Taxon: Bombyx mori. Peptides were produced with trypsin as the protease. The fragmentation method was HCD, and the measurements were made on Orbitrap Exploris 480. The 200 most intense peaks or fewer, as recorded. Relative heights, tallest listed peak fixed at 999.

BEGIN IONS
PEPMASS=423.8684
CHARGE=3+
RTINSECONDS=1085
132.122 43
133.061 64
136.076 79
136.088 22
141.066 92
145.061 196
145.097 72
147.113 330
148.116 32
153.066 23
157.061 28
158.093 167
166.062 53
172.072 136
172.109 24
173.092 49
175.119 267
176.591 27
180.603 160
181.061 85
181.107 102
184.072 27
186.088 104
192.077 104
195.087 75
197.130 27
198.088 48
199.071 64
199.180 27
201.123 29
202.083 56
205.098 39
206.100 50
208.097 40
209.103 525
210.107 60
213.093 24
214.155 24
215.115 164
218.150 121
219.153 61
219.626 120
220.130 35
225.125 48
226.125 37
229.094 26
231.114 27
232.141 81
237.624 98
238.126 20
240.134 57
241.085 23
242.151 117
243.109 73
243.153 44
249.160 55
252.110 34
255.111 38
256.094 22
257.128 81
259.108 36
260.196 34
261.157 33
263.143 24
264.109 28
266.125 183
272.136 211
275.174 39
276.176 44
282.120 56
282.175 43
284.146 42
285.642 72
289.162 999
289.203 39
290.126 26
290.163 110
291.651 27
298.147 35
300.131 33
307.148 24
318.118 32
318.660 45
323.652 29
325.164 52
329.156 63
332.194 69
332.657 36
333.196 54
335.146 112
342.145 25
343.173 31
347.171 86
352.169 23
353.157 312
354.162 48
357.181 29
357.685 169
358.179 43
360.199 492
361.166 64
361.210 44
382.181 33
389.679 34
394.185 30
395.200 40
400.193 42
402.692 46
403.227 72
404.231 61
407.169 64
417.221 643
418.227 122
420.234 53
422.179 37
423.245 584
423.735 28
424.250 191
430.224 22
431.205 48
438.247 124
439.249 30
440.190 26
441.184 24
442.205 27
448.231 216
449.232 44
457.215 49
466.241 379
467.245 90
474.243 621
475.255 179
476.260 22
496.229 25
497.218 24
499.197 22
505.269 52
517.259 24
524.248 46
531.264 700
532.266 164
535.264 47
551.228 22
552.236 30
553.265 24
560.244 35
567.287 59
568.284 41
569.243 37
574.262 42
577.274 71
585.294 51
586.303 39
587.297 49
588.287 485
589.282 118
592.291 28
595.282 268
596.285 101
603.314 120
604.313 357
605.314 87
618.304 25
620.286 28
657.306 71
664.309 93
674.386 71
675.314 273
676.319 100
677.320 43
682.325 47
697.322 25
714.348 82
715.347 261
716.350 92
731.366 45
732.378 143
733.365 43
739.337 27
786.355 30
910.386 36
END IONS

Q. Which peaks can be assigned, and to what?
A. 175.119 y1, 232.141 y2, 289.162 y3, 360.199 y4, 180.603 y4²⁺, 417.221 y5, 474.243 y6, 237.624 y6²⁺, 531.264 y7, 588.287 y8, 675.314 y9, 209.103 b2, 266.125 b3, 353.157 b4, 466.241 b5, 595.282 b6, 298.147 b6²⁺, 682.325 b7, 739.337 b8, 158.093 y1-NH3, 215.115 y2-NH3, 272.136 y3-NH3, 343.173 y4-NH3, 400.193 y5-NH3, 457.215 y6-NH3, 657.306 y9-H2O, 329.156 y9-H2O²⁺, 786.355 y10-H2O, 335.146 b4-H2O, 448.231 b5-H2O, 577.274 b6-H2O, 664.309 b7-H2O, 332.657 b7-H2O²⁺, 361.166 b8-H2O²⁺, 389.679 b9-H2O²⁺, 181.107 a2, 325.164 a4, 438.247 a5, 567.287 a6, 145.061 int(GS), 172.072 int(GGG), 184.072 int(SGG-H2O), 186.088 int(GGA), 195.087 int(HG), 201.123 int(SL), 202.083 int(SGG), 229.094 int(GGGG), 243.109 int(GGGA), 264.109 int(HGS-H2O), 282.120 int(HGS), 210.107 b2 iso1, 238.126 y6²⁺ iso1, 290.163 y3 iso1, 354.162 b4 iso1, 418.227 y5 iso1, 439.249 a5 iso1, 449.232 b5-H2O iso1, 467.245 b5 iso1, 532.266 y7 iso1, 596.285 b6 iso1, 676.319 y9 iso1, 677.320 y9 iso2

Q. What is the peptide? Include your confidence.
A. AHGSLESGGGGAGGR
P(correct): 99%

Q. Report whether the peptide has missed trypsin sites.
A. None.

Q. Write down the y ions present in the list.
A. y1, y2, y3, y4, y5, y6, y7, y8 and y9.